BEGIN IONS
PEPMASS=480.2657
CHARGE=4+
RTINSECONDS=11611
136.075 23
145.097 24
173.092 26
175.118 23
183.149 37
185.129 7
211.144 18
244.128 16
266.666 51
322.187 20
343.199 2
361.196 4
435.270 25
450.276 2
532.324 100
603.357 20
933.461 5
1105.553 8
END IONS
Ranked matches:
#1 TAAVAKEETFGPLAPLFR (confidence 99%)
Molecular formula: C89H140N22O25 | Intensity explained: 92% | Bond coverage: 9 of 17 | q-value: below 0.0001 | Protein's organism: Pseudomonas putida
Peak labels:
y4	532.324
y4 2+	266.666
int(PL-CO)	183.149
b2	173.092
y3	435.270
a2	145.097
y1	175.118
y5	603.357
y2	322.187
int(PL)	211.144
b3	244.128
b11	1105.553
int(LA)	185.129
b4	343.199

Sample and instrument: In terms of species, the sample is from Pseudomonas putida KT2440. The sample: strain: PaW85 (KT2440 isogenic); material: whole cells; genotype: rluA deletion; medium: M9 glucose + casamino acids; time: mid-log phase. Peptides were generated by digestion with trypsin. Run on LTQ Orbitrap XL.